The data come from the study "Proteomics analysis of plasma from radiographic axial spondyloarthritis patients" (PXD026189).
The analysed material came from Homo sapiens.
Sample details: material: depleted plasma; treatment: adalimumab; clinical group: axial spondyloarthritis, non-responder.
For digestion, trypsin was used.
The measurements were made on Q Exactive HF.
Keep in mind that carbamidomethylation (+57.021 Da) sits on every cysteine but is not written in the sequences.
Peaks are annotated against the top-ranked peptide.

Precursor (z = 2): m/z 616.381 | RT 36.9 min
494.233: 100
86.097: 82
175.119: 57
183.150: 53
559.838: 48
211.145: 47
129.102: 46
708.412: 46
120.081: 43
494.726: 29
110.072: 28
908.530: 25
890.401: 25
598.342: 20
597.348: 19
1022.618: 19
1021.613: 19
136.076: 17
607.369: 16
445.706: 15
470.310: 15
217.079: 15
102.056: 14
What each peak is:
* 175.119 = y1+ +R
* 470.310 = y4+ +PVV
* 607.369 = y5+ +H
* 708.412 = y6+ +T
* 908.530 = y8+ +TV
* 1021.613 = y9+ +L
* 559.838 = y10++ +P
* 211.145 = b2+ +IP
* 183.150 = a2+
* 86.097 = imm(L/I)
* 110.072 = imm(H)
* 1022.618 = y9+ isotope
Shortlist:
- IPLTVTHPVVR [firm, 99%]
Formula: C57H98N16O14
Theoretical neutral mass: 1230.7448 Da
Explained intensity: 57%
Protein: Alpha-2-macroglobulin (A2M, P01023)
Protein positions: 1112-1122
Protein's organism: Homo sapiens
Measured neutral mass: 1230.747 Da
Specificity: one end was not made by the enzyme
Order not fixed by the main ion series: T4-V5, P8-V10